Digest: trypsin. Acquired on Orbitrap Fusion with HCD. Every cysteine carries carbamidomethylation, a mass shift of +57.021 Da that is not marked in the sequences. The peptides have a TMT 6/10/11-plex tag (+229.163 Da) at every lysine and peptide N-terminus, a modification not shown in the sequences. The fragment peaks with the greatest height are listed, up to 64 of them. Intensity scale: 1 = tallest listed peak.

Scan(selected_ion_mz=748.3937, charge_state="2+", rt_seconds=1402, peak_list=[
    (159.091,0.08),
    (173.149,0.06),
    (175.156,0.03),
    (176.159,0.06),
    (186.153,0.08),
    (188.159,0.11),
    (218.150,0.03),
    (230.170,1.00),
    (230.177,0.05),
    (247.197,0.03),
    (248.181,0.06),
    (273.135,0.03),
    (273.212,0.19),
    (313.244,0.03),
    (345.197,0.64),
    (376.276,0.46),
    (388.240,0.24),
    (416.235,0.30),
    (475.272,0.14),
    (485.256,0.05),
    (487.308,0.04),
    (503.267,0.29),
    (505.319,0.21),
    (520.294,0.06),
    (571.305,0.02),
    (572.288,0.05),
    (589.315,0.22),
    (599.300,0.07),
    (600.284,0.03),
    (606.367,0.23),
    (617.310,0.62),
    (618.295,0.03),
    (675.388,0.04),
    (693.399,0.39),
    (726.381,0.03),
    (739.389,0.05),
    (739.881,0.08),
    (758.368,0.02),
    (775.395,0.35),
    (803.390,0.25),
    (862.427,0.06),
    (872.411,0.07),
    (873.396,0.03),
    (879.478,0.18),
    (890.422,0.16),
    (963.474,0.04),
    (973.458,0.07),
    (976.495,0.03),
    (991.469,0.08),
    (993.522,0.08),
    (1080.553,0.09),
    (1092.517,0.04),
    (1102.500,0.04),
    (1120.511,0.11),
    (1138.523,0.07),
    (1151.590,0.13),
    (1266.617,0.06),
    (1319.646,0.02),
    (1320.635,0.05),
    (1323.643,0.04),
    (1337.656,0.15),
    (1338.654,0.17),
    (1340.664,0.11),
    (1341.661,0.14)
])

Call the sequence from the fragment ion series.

Precursor record: m/z 748.3937 | charge 2+ | neutral mass 1494.773 Da.

With water plus a proton (19.018) as the starting point, the y ladder from the C-terminus reads:
y1 376.276: +357.258 = K(+229.16)
y2 505.319: +129.043 = E
y3 606.367: +101.048 = T
y4 693.399: +87.032 = S
y5 879.478: +186.079 = W
y6 993.522: +114.044 = N
y7 1080.553: +87.031 = S
y8 1151.590: +71.037 = A
From the final y ion to the whole peptide (MH+): 344.19 = D with the terminal +229.16

The b series goes from the N-terminus, and its starting value is a proton (1.007):
b1 345.197: +344.190 = D with the terminal +229.16
b2 416.235: +71.038 = A
b3 503.267: +87.032 = S
b4 617.310: +114.043 = N
b5 803.390: +186.080 = W
b6 890.422: +87.032 = S
b7 991.469: +101.047 = T
b8 1120.511: +129.042 = E
Delta mass, final b ion to full peptide (MH+ minus water): 357.26 = K(+229.16)

The peptide matched here is DASNWSTEK; its mass is calculated as 1494.772 Da.

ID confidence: 99%
Fragment annotation:
159.091	W immonium
230.170	tag ion
345.197	b1
376.276	y1
388.240	a2
416.235	b2
475.272	a3
485.256	b3-18
487.308	y2-18
503.267	b3
505.319	y2
589.315	a4
599.300	b4-18
600.284	b4-17
606.367	y3
617.310	b4
675.388	y4-18
693.399	y4
739.389	precursor-18(2+)
739.881	precursor-17(2+)
775.395	a5
803.390	b5
862.427	a6
872.411	b6-18
873.396	b6-17
879.478	y5
890.422	b6
963.474	a7
973.458	b7-18
976.495	y6-17
991.469	b7
993.522	y6
1080.553	y7
1092.517	a8
1102.500	b8-18
1120.511	b8
1151.590	y8